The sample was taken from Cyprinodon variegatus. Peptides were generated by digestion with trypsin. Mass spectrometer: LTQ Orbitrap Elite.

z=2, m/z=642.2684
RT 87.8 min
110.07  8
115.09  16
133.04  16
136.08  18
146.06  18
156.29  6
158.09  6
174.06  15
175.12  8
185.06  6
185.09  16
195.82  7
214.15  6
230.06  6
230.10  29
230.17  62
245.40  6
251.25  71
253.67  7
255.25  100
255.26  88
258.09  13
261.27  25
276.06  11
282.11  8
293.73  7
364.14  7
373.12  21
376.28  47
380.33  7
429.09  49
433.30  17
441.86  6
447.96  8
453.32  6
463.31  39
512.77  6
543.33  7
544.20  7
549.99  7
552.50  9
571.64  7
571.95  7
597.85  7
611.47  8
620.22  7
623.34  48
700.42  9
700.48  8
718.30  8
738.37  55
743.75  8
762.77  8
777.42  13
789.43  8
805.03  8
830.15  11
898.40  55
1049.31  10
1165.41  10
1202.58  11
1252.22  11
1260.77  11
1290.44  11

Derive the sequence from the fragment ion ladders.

The 2+ precursor ion, m/z 642.2684, has neutral mass 1282.522 Da.

With water plus a proton (19.018) as the starting point, the y ladder from the C-terminus reads:
y1 376.28: +357.26 = K(+229.16)
y2 463.31: +87.03 = S
y3 623.34: +160.03 = C(+57.02)
y4 738.37: +115.03 = D
y5 898.40: +160.03 = C(+57.02)
Interval from the last y ion to the full peptide (MH+): 385.13 = a gap that this step does not resolve

Combined: {385.13}C[Carbamidomethyl]DC[Carbamidomethyl]SK[TMT6plex]. These steps give only the mass of each gap.

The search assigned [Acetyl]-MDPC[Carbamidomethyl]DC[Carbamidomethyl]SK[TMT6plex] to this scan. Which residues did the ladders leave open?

The gap of 385.13 is [Acetyl]-MDP, calculated 385.131.
Calculated mass 1282.519 Da; observed 1282.522 Da.

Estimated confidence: high
Ions assigned: imm(C(cam)) (133.04) | a(1)+ (146.06) | b(1)+ (174.06) | whole tag (230.17) | DPC[Carbamidomethyl] internal (373.12) | y(1)+ (376.28) | y(2)+ (463.31) | y(3)+ (623.34) | y(4)+ (738.37) | y(5)+ (898.40)